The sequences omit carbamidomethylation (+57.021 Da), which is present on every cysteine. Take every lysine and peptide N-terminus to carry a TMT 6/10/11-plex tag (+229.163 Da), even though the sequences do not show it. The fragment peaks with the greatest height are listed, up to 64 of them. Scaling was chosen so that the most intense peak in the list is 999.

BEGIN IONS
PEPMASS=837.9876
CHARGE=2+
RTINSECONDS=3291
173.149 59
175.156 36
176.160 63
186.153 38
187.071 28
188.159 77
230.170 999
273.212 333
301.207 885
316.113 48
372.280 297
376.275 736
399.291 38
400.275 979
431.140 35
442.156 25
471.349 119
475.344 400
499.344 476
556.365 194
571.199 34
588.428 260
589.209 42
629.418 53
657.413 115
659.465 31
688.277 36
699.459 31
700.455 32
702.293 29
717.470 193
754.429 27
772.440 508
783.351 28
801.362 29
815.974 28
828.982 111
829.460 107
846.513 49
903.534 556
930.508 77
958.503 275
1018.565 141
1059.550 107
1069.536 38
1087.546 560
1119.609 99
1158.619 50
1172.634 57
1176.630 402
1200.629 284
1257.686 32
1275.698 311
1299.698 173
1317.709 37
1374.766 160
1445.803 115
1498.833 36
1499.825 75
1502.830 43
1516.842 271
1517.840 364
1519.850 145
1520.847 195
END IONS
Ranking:
#1 AVVGTDGEEIVK	0.99
Mods: only the fixed ones
Monoisotopic mass: 1673.9605 Da
Precursor mass error: +0.1 ppm
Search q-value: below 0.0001
Source protein: Staphylococcal nuclease domain-containing protein 1 (Tudor-SN, Q9W0S7)
Organism: Drosophila melanogaster
Precursor neutral mass: 1673.961 Da
Fragment ions:
- internal GE, 187.071
- cleaved tag, 230.170
- a1, 273.212
- b1, 301.207
- internal GEE, 316.113
- a2, 372.280
- y1, 376.275
- b2, 400.275
- internal DGEE, 431.140
- a3, 471.349
- y2, 475.344
- b3, 499.344
- b4, 556.365
- y3, 588.428
- a5, 629.418
- b5, 657.413
- y4-18, 699.459
- y4, 717.470
- b6-18, 754.429
- b6, 772.440
- precursor-18^2+, 828.982
- b7, 829.460
- y5, 846.513
- y6, 903.534
- a8, 930.508
- b8, 958.503
- y7, 1018.565
- a9, 1059.550
- b9-18, 1069.536
- b9, 1087.546
- y8, 1119.609
- y9-18, 1158.619
- a10, 1172.634
- y9, 1176.630
- b10, 1200.629
- y10-18, 1257.686
- y10, 1275.698
- b11, 1299.698
- y11, 1374.766

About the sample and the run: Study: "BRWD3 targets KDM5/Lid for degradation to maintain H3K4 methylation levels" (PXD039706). The sample was sourced from Drosophila melanogaster. Sample conditions: material: embryos; time: 18-24 h after egg laying; extract: anti-HA immunoprecipitation; mixed conditions: BRWD3-HA IP and Oregon-R control IP, 3 replicates each. The proteins were cleaved with trypsin. Fragmentation: HCD; instrument: Orbitrap Fusion.